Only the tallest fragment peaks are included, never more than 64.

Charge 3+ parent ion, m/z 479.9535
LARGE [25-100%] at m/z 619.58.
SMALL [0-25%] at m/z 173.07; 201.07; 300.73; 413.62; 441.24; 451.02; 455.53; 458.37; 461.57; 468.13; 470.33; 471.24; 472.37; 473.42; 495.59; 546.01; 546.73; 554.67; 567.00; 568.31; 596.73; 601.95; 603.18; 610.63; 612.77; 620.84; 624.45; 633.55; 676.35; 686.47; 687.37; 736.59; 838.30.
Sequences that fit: {"SLFTYLIKPISR": 0.99}
PTMs: none | Monoisotopic mass: 1436.8391 Da | Mass error: -0.3 ppm | Explained intensity: 72% | Backbone bonds with an ion: 3 of 11 | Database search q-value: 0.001 | Measured neutral mass: 1436.839 Da | Order not fixed by the main ion series: S1-L2, T4-K8, P9-R12
Fragment matches: 173.07: a2, 201.07: b2, 472.37: y4, 546.01: y9^2, 619.58: y10^2

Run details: The study's record names Bathymodiolus thermophilus and Bathymodiolus azoricus. The sample: material: gill tissue. The proteins had been digested by trypsin. The fragment scans are low resolution (about ±0.5 m/z).